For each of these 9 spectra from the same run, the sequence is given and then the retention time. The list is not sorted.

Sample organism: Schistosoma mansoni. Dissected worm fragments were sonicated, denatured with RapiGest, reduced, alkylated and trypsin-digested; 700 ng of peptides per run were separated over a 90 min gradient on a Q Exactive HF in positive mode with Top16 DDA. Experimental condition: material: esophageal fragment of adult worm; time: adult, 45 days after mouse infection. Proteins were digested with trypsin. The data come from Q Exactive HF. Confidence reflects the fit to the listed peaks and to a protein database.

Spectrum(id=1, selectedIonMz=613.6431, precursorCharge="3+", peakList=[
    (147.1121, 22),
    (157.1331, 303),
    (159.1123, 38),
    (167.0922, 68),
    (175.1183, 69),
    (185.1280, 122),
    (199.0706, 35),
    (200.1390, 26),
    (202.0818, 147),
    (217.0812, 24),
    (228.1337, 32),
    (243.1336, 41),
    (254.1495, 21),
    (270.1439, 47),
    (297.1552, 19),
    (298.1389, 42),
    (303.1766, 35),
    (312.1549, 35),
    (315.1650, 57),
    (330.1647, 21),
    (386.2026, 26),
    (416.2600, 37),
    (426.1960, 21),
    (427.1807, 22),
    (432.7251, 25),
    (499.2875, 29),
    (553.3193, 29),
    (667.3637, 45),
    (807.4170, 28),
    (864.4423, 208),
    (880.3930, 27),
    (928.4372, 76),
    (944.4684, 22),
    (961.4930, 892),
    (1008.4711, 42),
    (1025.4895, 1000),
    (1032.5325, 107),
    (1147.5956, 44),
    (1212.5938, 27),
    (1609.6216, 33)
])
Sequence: AISNLESVPGGM[Oxidation]NHLQR (0.99)
Ion assignments: 1025.4895 is y9 | 961.4930 is y9-CH4SO | 157.1331 is a2 | 864.4423 is y8-CH4SO | 202.0818 is internal SN | 185.1280 is b2 | 928.4372 is y8 | 175.1183 is y1 | 315.1650 is internal ISN | 667.3637 is y5 | 1147.5956 is y11-CH4SO | 1008.4711 is y9-NH3 | 243.1336 is internal LE | 416.2600 is y3 | 199.0706 is internal ES-H2O | 312.1549 is internal LES-H2O | 303.1766 is y2 | 228.1337 is internal NL | 499.2875 is b5 | 553.3193 is y4 | 807.4170 is y7-CH4SO | 386.2026 is b4 | 200.1390 is internal NL-CO | 217.0812 is internal ES | 254.1495 is b3-H2O | 330.1647 is internal LES | 297.1552 is internal ISN-H2O
Recorded at 37.8 min

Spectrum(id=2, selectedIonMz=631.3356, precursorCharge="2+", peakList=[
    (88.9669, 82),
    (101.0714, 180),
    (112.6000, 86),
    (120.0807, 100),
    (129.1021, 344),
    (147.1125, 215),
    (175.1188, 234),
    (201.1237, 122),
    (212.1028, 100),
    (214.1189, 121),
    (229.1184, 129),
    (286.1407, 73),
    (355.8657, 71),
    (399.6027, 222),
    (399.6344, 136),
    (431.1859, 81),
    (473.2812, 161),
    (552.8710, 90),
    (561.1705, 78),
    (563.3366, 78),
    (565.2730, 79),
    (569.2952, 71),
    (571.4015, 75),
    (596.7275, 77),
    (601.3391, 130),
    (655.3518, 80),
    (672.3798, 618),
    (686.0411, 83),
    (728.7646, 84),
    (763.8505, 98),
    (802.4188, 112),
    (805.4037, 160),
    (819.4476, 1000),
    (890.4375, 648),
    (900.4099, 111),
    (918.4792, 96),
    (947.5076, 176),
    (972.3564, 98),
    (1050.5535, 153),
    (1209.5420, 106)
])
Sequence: VNTQFAQLANR (0.99)
Ion assignments: 819.4476 is y7 | 672.3798 is y6 | 175.1188 is y1 | 101.0714 is Q immonium | 947.5076 is y8 | 473.2812 is y4 | 601.3391 is y5 | 214.1189 is b2 | 802.4188 is y7-NH3 | 120.0807 is F immonium | 655.3518 is y6-NH3
Recorded at 40.8 min

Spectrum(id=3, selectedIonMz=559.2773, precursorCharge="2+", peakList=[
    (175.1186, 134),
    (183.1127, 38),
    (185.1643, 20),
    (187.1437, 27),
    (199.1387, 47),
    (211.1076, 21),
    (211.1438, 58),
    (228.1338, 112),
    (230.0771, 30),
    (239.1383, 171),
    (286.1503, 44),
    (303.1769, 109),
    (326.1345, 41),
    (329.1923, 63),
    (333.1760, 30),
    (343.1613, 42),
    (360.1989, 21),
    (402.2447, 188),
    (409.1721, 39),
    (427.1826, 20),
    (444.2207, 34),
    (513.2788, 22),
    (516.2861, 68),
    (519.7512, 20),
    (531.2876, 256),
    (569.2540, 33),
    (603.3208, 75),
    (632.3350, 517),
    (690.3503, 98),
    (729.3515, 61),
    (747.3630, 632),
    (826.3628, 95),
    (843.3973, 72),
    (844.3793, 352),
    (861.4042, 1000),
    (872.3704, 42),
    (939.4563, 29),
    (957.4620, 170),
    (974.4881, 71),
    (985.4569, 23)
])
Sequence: [Acetyl]-TLNDTEVQR (0.99)
Ion assignments: 861.4042 is y7 | 747.3630 is y6 | 632.3350 is y5 | 844.3793 is y7-NH3 | 531.2876 is y4 | 402.2447 is y3 | 239.1383 is b2-H2O | 957.4620 is y8-NH3 | 175.1186 is y1 | 228.1338 is internal LN | 303.1769 is y2 | 843.3973 is y7-H2O | 974.4881 is y8 | 729.3515 is y6-H2O | 286.1503 is y2-NH3 | 343.1613 is internal LND | 569.2540 is b5-H2O | 230.0771 is internal ND | 513.2788 is y4-H2O
Recorded at 39.0 min

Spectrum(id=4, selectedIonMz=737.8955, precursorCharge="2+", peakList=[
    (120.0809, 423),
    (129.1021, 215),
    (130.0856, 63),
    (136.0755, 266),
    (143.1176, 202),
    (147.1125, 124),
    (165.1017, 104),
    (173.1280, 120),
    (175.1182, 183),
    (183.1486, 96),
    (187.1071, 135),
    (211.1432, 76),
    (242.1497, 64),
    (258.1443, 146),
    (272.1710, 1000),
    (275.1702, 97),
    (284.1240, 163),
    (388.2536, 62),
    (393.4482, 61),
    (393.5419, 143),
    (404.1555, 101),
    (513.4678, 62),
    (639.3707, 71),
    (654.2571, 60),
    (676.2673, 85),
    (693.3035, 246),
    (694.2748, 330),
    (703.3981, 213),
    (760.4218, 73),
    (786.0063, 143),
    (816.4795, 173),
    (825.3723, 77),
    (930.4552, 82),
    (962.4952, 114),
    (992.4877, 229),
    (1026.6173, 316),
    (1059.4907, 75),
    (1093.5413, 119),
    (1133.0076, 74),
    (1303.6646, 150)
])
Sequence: YGNNPLLSEVIQK (0.99)
Ion assignments: 1026.6173 is y9 | 136.0755 is Y immonium | 129.1021 is y1-H2O | 703.3981 is y6 | 816.4795 is y7 | 258.1443 is y2-NH3 | 147.1125 is y1 | 275.1702 is y2 | 639.3707 is internal PLLSEV | 130.0856 is y1-NH3 | 388.2536 is y3
Recorded at 57.1 min

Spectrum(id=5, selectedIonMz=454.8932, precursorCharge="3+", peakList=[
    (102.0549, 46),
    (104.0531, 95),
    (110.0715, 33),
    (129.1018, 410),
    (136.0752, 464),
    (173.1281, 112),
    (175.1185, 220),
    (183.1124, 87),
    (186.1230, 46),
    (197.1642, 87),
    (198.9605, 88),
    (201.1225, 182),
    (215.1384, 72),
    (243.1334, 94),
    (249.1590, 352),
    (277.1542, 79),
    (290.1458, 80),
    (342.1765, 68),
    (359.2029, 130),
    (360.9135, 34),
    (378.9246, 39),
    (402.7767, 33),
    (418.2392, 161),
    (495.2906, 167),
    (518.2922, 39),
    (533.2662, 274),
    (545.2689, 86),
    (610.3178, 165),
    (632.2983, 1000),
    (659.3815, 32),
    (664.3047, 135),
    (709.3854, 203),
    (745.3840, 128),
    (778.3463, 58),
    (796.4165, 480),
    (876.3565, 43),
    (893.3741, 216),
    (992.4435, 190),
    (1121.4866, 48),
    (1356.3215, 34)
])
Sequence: KIEVDNMDKDR (0.99)
Ion assignments: 533.2662 is y4 | 175.1185 is y1 | 893.3741 is y7 | 992.4435 is y8 | 418.2392 is y3 | 664.3047 is y5 | 104.0531 is M immonium | 290.1458 is y2 | 778.3463 is y6 | 1121.4866 is y9 | 102.0549 is E immonium | 876.3565 is y7-NH3
Probable second peptide in the scan: YLSGEPSR, charge 2, m/z 454.73; its peaks: 277.1542 is b2 | 359.2029 is y3 | 545.2689 is y5 | 632.2983 is y6 | 745.3840 is y7
Recorded at 23.6 min

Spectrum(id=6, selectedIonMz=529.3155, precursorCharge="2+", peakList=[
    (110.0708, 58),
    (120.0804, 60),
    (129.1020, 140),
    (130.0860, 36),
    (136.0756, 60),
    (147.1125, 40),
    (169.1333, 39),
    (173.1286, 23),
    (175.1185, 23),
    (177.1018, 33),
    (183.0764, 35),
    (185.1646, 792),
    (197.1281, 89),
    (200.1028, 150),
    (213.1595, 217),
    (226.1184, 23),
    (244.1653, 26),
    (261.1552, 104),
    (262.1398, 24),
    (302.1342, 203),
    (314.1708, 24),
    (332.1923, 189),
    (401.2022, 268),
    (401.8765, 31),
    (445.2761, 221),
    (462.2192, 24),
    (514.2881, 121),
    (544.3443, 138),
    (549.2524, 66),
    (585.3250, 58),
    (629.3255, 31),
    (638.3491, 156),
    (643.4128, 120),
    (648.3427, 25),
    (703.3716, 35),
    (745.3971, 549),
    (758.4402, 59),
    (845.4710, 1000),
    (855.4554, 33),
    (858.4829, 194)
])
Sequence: LVSDVVIANK (0.99)
Ion assignments: 845.4710 is y8 | 185.1646 is a2 | 401.2022 is internal VSDV | 445.2761 is y4 | 213.1595 is b2 | 302.1342 is internal VSD | 332.1923 is y3 | 129.1020 is y1-H2O | 544.3443 is y5 | 514.2881 is b5 | 643.4128 is y6 | 261.1552 is y2 | 758.4402 is y7 | 147.1125 is y1 | 130.0860 is y1-NH3 | 314.1708 is internal DVV
Recorded at 39.1 min

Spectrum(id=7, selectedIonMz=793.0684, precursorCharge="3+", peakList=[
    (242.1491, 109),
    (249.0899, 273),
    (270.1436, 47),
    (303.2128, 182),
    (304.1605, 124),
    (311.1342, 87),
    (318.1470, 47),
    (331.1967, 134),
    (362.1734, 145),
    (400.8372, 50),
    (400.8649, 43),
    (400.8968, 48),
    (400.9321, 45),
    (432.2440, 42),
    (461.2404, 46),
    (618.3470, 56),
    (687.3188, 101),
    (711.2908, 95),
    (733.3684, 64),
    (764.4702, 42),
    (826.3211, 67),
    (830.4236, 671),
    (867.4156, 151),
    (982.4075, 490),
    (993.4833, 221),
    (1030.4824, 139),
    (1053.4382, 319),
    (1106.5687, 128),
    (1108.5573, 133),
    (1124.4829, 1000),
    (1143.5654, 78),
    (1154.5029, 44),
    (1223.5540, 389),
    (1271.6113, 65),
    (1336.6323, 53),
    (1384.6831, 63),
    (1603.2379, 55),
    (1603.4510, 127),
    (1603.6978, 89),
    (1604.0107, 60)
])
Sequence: LQPKPTVNDDYLYPDSVTPSK (0.99)
Ion assignments: 830.4236 is y8 | 993.4833 is y9 | 331.1967 is y3 | 1108.5573 is b10 | 1106.5687 is y10 | 242.1491 is b2 | 1271.6113 is b11 | 733.3684 is y7 | 618.3470 is y6 | 432.2440 is y4 | 764.4702 is b7
Probable second peptide in the scan: M[Oxidation]TLVAAGVDYEDER, charge 2, m/z 792.86; its peaks: 249.0899 is b2 | 304.1605 is y2 | 362.1734 is b3 | 461.2404 is b4 | 711.2908 is y5 | 826.3211 is y6 | 982.4075 is y8 | 1053.4382 is y9 | 1124.4829 is y10 | 1223.5540 is y11 | 1336.6323 is y12
Recorded at 47.3 min

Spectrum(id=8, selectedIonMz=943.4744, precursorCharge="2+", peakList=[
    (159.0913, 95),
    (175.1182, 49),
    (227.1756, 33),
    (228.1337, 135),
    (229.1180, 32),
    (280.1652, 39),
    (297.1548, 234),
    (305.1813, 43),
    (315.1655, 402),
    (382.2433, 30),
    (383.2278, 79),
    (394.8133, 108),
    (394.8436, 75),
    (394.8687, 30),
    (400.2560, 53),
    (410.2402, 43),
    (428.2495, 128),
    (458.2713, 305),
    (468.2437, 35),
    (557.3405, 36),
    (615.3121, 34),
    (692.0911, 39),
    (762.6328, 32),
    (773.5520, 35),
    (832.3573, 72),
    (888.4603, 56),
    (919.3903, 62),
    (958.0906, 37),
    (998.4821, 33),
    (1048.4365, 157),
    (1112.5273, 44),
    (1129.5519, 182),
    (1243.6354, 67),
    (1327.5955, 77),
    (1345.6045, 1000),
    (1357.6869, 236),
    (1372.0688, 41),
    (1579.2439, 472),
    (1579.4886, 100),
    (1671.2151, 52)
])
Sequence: INSLLPSIESGC[Carbamidomethyl]FYTGK (0.99)
Ion assignments: 1345.6045 is y12 | 315.1655 is b3 | 297.1548 is b3-H2O | 1048.4365 is y9 | 228.1337 is b2 | 428.2495 is b4 | 1327.5955 is y12-H2O | 832.3573 is y7 | 919.3903 is y8 | 400.2560 is a4 | 410.2402 is b4-H2O | 305.1813 is y3 | 468.2437 is y4 | 615.3121 is y5 | 227.1756 is internal LL
Recorded at 66.8 min

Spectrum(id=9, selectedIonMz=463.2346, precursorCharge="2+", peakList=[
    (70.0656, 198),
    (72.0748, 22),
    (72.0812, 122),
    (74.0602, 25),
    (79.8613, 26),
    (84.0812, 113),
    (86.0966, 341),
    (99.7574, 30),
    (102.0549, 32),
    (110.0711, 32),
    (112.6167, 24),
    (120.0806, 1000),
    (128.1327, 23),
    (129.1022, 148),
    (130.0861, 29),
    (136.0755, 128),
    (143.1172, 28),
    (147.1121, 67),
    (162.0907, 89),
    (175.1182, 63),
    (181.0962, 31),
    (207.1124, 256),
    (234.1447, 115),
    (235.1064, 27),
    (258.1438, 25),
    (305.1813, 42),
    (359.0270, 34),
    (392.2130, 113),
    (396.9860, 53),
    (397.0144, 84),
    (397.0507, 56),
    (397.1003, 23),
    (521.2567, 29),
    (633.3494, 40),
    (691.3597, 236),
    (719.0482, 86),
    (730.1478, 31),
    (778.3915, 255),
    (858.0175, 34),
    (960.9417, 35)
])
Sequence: FSGLESASK (0.99)
Ion assignments: 120.0806 is F immonium | 86.0966 is L/I immonium | 207.1124 is a2 | 778.3915 is y8 | 691.3597 is y7 | 129.1022 is y1-H2O | 234.1447 is y2 | 84.0812 is K-NH3 immonium | 392.2130 is y4 | 147.1121 is y1 | 305.1813 is y3 | 102.0549 is E immonium | 521.2567 is y5 | 130.0861 is y1-NH3 | 235.1064 is b2 | 258.1438 is internal SGL
Recorded at 29.0 min